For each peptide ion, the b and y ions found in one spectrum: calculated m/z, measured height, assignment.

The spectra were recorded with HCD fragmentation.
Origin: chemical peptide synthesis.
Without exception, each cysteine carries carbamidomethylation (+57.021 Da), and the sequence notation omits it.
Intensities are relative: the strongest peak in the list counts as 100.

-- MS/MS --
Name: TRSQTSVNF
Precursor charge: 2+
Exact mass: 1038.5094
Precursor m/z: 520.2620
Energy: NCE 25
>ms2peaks
{166.09, 31} <y1>
{237.13, 1} <b4^2>
{258.16, 3} <b2>
{280.13, 50} <y2>
{331.17, 3} <b6^2>
{379.20, 5} <y3>
{380.70, 6} <b7^2>
{437.72, 9} <b8^2>
{473.25, 9} <b4>
{567.28, 2} <y5>
{574.29, 12} <b5>
{661.33, 30} <b6>
{760.39, 100} <b7>
{782.37, 2} <y7>
{874.44, 43} <b8>

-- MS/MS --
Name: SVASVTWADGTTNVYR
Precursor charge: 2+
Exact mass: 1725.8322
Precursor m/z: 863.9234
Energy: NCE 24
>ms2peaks
{175.12, 5} <y1>
{187.11, 21} <b2>
{258.14, 17} <b3>
{338.18, 15} <y2>
{345.18, 13} <b4>
{437.25, 5} <y3>
{444.25, 7} <b5>
{545.29, 12} <b6>
{551.29, 6} <y4>
{642.30, 7} <y11^2>
{652.34, 9} <y5>
{691.84, 2} <y12^2>
{731.37, 2} <b7>
{735.35, 2} <y13^2>
{753.39, 6} <y6>
{770.87, 7} <y14^2>
{802.41, 2} <b8>
{810.41, 32} <y7>
{917.44, 4} <b9>
{925.44, 52} <y8>
{996.47, 87} <y9>
{1182.55, 69} <y10>
{1283.60, 100} <y11>
{1382.67, 12} <y12>
{1389.66, 2} <b14>
{1469.70, 10} <y13>
{1540.74, 5} <y14>

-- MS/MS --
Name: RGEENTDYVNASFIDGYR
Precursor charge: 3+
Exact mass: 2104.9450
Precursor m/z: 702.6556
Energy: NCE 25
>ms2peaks
{175.12, 4} <y1>
{344.16, 2} <b6^2>
{385.70, 6} <y6^2>
{395.20, 23} <y3>
{401.67, 9} <b7^2>
{472.22, 4} <b4>
{483.20, 19} <b8^2>
{510.23, 34} <y4>
{521.75, 2} <y9^2>
{532.74, 19} <b9^2>
{571.29, 2} <y10^2>
{586.26, 5} <b5>
{589.76, 18} <b10^2>
{623.31, 49} <y5>
{625.28, 69} <b11^2>
{668.79, 5} <b12^2>
{687.31, 2} <b6>
{770.38, 46} <y6>
{802.33, 76} <b7>
{857.42, 82} <y7>
{928.45, 29} <y8>
{965.40, 100} <b8>
{1042.50, 67} <y9>
{1064.46, 47} <b9>
{1141.56, 9} <y10>
{1178.51, 10} <b10>
{1249.54, 5} <b11>
{1304.63, 2} <y11>
{1336.58, 5} <b12>

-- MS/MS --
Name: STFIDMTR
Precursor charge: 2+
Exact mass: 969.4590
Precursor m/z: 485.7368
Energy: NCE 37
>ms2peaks
{175.12, 27} <y1>
{189.09, 21} <b2>
{276.17, 8} <y2>
{336.16, 2} <b3>
{407.21, 73} <y3>
{522.23, 100} <y4>
{635.32, 78} <y5>
{782.39, 69} <y6>
{883.43, 2} <y7>

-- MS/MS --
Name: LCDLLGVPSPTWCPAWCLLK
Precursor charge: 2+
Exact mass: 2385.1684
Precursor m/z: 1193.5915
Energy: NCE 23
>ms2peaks
{147.11, 1} <y1>
{260.20, 1} <y2>
{274.12, 1} <b2>
{373.28, 1} <y3>
{389.15, 3} <b3>
{502.23, 9} <b4>
{533.31, 4} <y4>
{615.32, 11} <b5>
{672.34, 9} <b6>
{719.39, 2} <y5>
{771.41, 100} <b7>
{808.39, 4} <y13^2>
{857.93, 2} <y14^2>
{868.46, 2} <b8>
{886.44, 4} <y15^2>
{887.48, 8} <y7>
{942.98, 4} <y16^2>
{955.49, 4} <b9>
{999.52, 1} <y17^2>
{1047.51, 5} <y8>
{1057.03, 1} <y18^2>
{1153.59, 1} <b11>
{1233.59, 2} <y9>
{1339.67, 1} <b12>
{1431.69, 6} <y11>
{1499.70, 2} <b13>
{1518.72, 1} <y12>
{1615.78, 55} <y13>
{1714.84, 1} <y14>
{1771.87, 4} <y15>

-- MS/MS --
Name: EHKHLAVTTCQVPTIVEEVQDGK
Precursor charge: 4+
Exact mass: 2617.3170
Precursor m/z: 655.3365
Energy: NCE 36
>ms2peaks
{147.11, 49} <y1>
{204.13, 68} <y2>
{267.11, 43} <b2>
{319.16, 51} <y3>
{393.20, 46} <b10^3>
{447.22, 42} <y4>
{458.75, 27} <b8^2>
{509.28, 60} <b9^2>
{546.29, 65} <y5>
{589.29, 21} <b10^2>
{607.82, 25} <y11^2>
{653.32, 60} <b11^2>
{657.35, 31} <y12^2>
{675.33, 54} <y6>
{702.86, 54} <b12^2>
{716.38, 25} <b6>
{804.37, 98} <y7>
{815.45, 37} <b7>
{903.44, 100} <y8>
{1016.53, 43} <y9>
{1017.55, 18} <b9>
{1117.57, 24} <y10>
{1214.63, 62} <y11>
{1404.71, 18} <b12>

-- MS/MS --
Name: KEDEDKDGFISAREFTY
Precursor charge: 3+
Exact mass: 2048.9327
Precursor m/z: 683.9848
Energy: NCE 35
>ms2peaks
{182.08, 73} <y1>
{258.14, 7} <b2>
{283.13, 19} <y2>
{373.17, 11} <b3>
{430.69, 5} <b7^2>
{617.24, 13} <b5>
{715.34, 6} <y5>
{745.34, 12} <b6>
{746.36, 10} <b13^2>
{786.38, 22} <y6>
{839.39, 4} <y14^2>
{860.36, 5} <b7>
{873.41, 100} <y7>
{884.41, 7} <b15^2>
{986.49, 38} <y8>
{1064.45, 6} <b9>
{1133.56, 6} <y9>
{1177.54, 5} <b10>
{1190.58, 18} <y10>
{1305.61, 9} <y11>

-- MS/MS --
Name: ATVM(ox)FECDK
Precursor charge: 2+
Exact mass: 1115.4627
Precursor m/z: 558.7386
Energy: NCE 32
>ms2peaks
{147.11, 10} <y1>
{173.09, 34} <b2>
{262.14, 12} <y2>
{272.16, 8} <b3>
{349.64, 1} <y5^2>
{419.20, 6} <b4>
{422.17, 42} <y3>
{423.16, 21} <y6^2>
{472.70, 24} <y7^2>
{523.22, 6} <y8^2>
{551.21, 29} <y4>
{566.26, 1} <b5>
{695.31, 1} <b6>
{698.28, 100} <y5>
{845.32, 90} <y6>
{944.39, 27} <y7>
{1045.43, 3} <y8>

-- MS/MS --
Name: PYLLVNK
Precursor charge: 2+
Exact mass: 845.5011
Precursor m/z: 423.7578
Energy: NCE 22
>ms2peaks
{147.11, 11} <y1>
{261.12, 48} <b2>
{261.16, 13} <y2>
{360.22, 12} <y3>
{374.21, 20} <b3>
{473.31, 28} <y4>
{487.29, 14} <b4>
{586.39, 100} <y5>
{700.40, 3} <b6>
{749.46, 57} <y6>

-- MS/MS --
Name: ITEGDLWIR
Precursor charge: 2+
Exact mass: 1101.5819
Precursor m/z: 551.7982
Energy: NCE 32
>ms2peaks
{175.12, 11} <y1>
{215.14, 21} <b2>
{288.20, 10} <y2>
{294.19, 1} <y4^2>
{401.20, 1} <b4>
{474.28, 13} <y3>
{495.26, 2} <y8^2>
{516.23, 1} <b5>
{587.37, 32} <y4>
{702.39, 7} <y5>
{759.41, 57} <y6>
{815.39, 1} <b7>
{888.46, 100} <y7>
{989.51, 72} <y8>

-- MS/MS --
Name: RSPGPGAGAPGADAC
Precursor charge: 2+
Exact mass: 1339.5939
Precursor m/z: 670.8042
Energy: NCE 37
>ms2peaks
{179.05, 100} <y1>
{244.14, 14} <b2>
{250.09, 25} <y2>
{312.17, 2} <b7^2>
{340.68, 5} <b8^2>
{365.11, 4} <y3>
{376.20, 3} <b9^2>
{398.21, 6} <b4>
{424.72, 1} <b10^2>
{436.15, 2} <y4>
{453.23, 1} <b11^2>
{493.17, 2} <y5>
{546.27, 1} <b13^2>
{552.29, 5} <b6>
{590.22, 48} <y6>
{623.33, 9} <b7>
{661.26, 2} <y7>
{680.35, 19} <b8>
{751.38, 80} <b9>
{905.46, 6} <b11>
{943.39, 2} <y11>
{976.50, 8} <b12>
{1091.52, 58} <b13>
{1097.47, 2} <y13>
{1162.56, 8} <b14>

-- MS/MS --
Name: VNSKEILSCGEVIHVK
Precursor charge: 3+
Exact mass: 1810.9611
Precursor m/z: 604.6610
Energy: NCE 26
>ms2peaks
{147.11, 38} <y1>
{214.12, 33} <b2>
{246.18, 10} <y2>
{383.24, 14} <y3>
{391.23, 12} <y7^2>
{471.25, 64} <y8^2>
{496.32, 35} <y4>
{514.76, 67} <y9^2>
{595.39, 33} <y5>
{671.37, 45} <b6>
{724.44, 15} <y6>
{781.46, 100} <y7>
{783.90, 28} <b14^2>
{784.46, 50} <b7>
{799.93, 90} <y14^2>
{833.44, 13} <b15^2>
{856.95, 57} <y15^2>
{871.49, 28} <b8>
{941.49, 34} <y8>
{1028.52, 46} <y9>

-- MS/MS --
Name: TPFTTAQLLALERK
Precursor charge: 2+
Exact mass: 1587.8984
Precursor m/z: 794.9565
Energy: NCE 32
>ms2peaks
{147.11, 20} <y1>
{199.11, 56} <b2>
{303.21, 26} <y2>
{346.18, 59} <b3>
{432.26, 13} <y3>
{447.22, 29} <b4>
{545.34, 26} <y4>
{616.38, 49} <y5>
{619.31, 12} <b6>
{622.37, 16} <y11^2>
{695.91, 20} <y12^2>
{729.46, 69} <y6>
{744.43, 63} <y13^2>
{842.55, 63} <y7>
{970.60, 66} <y8>
{1041.64, 100} <y9>
{1142.69, 100} <y10>
{1243.74, 87} <y11>
{1390.81, 58} <y12>

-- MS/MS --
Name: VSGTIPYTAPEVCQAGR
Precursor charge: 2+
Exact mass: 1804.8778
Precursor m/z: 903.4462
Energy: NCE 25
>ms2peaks
{175.12, 1} <y1>
{187.11, 2} <b2>
{232.14, 1} <y2>
{244.13, 1} <b3>
{303.18, 1} <y3>
{345.18, 16} <b4>
{431.24, 1} <y4>
{458.26, 26} <b5>
{458.72, 1} <y8^2>
{494.24, 1} <y9^2>
{544.76, 1} <y10^2>
{555.31, 1} <b6>
{591.27, 3} <y5>
{626.29, 1} <y11^2>
{674.82, 51} <y12^2>
{690.34, 1} <y6>
{718.38, 1} <b7>
{731.36, 8} <y13^2>
{781.89, 1} <y14^2>
{810.40, 1} <y15^2>
{819.42, 1} <b8>
{853.91, 1} <y16^2>
{890.46, 2} <b9>
{916.43, 30} <y8>
{987.47, 11} <y9>
{1088.52, 9} <y10>
{1116.56, 1} <b11>
{1215.63, 1} <b12>
{1251.58, 3} <y11>
{1348.63, 100} <y12>
{1375.66, 1} <b13>
{1461.72, 2} <y13>
{1503.71, 1} <b14>
{1562.76, 1} <y14>
{1574.75, 1} <b15>
{1619.78, 1} <y15>